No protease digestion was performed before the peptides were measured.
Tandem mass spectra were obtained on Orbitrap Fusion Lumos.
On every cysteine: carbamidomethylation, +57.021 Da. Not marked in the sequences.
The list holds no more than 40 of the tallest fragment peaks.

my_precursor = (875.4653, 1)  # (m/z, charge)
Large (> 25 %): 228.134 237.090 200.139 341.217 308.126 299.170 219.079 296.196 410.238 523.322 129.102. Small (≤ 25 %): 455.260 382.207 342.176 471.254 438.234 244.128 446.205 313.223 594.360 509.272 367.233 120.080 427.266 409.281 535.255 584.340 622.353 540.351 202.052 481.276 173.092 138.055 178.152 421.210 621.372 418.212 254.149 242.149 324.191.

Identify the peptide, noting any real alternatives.
NLIGGLAM[Oxidation]A, 0.99

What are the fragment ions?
[(173.092, "y2-CH4SO"), (200.139, "a2"), (219.079, "y2-H2O"), (228.134, "b2"), (237.090, "y2"), (242.149, "int. GLA"), (244.128, "y3-CH4SO"), (299.170, "int. GGLA"), (308.126, "y3"), (313.223, "a3"), (341.217, "b3"), (421.210, "y4"), (427.266, "a5"), (438.234, "b5-NH3"), (455.260, "b5"), (471.254, "y6-CH4SO"), (535.255, "y6"), (584.340, "y7-CH4SO"), (621.372, "b7-H2O"), (622.353, "b7-NH3")]

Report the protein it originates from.
Protein S100-A11 (S100A11, P31949, Homo sapiens), residues 82 to 90.